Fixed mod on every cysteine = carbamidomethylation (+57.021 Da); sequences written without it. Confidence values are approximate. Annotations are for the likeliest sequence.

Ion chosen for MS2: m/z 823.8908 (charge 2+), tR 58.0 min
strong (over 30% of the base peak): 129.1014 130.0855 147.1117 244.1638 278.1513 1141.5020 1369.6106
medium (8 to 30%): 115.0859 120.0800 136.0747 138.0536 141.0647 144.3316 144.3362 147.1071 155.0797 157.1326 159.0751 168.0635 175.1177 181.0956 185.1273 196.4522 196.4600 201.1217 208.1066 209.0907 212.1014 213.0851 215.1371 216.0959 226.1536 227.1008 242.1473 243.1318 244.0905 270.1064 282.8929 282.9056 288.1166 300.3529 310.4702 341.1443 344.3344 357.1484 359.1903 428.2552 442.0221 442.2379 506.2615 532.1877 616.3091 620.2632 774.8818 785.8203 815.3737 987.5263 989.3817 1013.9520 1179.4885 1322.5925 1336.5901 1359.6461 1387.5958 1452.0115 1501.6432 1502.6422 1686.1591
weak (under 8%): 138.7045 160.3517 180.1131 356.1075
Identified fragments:
y1+: 147.1117
y2+: 278.1513
y1-H2O+: 129.1014
b12+: 1369.6106
y1-NH3+: 130.0855
b10+: 1141.5020
parent-NH3++: 815.3737
DQP internal: 341.1443
y4+: 506.2615
y8+: 987.5263
b2+: 159.0751
y11+: 1359.6461
b3-H2O+: 270.1064
b3+: 288.1166
b2-H2O+: 141.0647
b5+: 532.1877
Sequence: GTEEDQPRIDIDMK
Probability correct: 0.99
Next best: none in contention
Modifications: none | Precursor error: +3.2 ppm | Bonds covered: 7 of 13 | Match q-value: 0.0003 | Organism: Sparus aurata | Measured neutral mass: 1645.767 Da

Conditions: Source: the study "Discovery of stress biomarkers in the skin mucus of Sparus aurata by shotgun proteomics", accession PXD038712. The sample was prepared from Sparus aurata. Experimental condition: material: skin mucus; treatment: hypoxia. Cleavage enzyme: trypsin. For these measurements the instrument was Q Exactive.